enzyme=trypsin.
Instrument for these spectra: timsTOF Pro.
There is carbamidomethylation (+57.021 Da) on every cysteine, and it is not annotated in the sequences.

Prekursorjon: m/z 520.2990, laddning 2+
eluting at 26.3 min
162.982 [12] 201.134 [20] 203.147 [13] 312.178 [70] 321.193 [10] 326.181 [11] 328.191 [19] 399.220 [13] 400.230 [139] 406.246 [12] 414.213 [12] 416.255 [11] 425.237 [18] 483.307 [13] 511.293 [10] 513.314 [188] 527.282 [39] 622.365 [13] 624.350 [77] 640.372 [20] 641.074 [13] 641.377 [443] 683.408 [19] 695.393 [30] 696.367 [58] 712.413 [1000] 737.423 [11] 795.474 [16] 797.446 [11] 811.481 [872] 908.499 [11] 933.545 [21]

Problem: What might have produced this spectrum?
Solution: DIVAQLAGPR
ID confidence: 99%

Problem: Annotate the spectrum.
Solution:
| m/z | ion |
|---|---|
| 712.413 | y7 |
| 811.481 | y8 |
| 641.377 | y6 |
| 513.314 | y5 |
| 400.230 | y4 |
| 624.350 | y6-NH3 |
| 527.282 | b5 |
| 695.393 | y7-NH3 |
| 640.372 | b6 |
| 328.191 | b3 |
| 399.220 | b4 |
| 622.365 | b6-H2O |
| 406.246 | y8^2 |
| 321.193 | y6^2 |
| 511.293 | precursor-H2O^2 |

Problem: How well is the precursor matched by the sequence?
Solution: Using the theoretical m/z of 520.2984, one obtains an error of +1.2 ppm.

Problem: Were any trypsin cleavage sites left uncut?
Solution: No, none.

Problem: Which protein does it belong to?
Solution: Potassium channel GORK (AM587_10009173, A0A0W8B0R2), residues 159 to 168 (shared; other genes: 2).